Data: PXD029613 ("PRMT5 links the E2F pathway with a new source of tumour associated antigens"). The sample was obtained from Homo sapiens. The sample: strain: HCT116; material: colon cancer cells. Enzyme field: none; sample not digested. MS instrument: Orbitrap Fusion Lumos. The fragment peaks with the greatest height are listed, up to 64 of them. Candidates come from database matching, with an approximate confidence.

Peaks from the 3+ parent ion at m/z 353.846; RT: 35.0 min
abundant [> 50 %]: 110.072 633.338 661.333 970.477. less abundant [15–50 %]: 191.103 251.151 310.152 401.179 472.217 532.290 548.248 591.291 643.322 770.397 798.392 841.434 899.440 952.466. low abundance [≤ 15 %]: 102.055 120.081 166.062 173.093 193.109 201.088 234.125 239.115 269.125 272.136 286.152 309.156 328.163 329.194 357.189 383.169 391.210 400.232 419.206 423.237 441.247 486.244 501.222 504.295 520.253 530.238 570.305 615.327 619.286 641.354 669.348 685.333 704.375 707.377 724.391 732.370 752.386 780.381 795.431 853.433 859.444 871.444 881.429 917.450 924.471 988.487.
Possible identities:
#1 AERDFIHTA | very strong
Molecular formula: C46H70N14O15
Theoretical neutral mass: 1058.5145 Da
Explained intensity: 52%
Bonds covered: 8 of 8
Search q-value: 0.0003
Protein: Endophilin-B2 (SH3GLB2, Q9NR46)
Residues: 128-136
Taxon: Homo sapiens
Order taken from the database: none
Annotated peaks: Imm-H 110.07, b8 970.48, y3-H2O 310.15, internal ERDF 548.25, a5 591.29, y7-H2O 841.43, b4 472.22, b8-H2O 952.47, internal RDFI 532.29, y2 191.10, internal ERD 401.18, y3 328.16, Imm-F 120.08, a2 173.09, b6 732.37, y8 988.49, a6 704.38, b5 619.29, y4-H2O 423.24, y7 859.44, Imm-E 102.06, b3 357.19, internal RDF 419.21, y6-H2O 685.33, internal ERD-H2O 383.17, a3 329.19, y4 441.25, b2 201.09, y5-H2O 570.31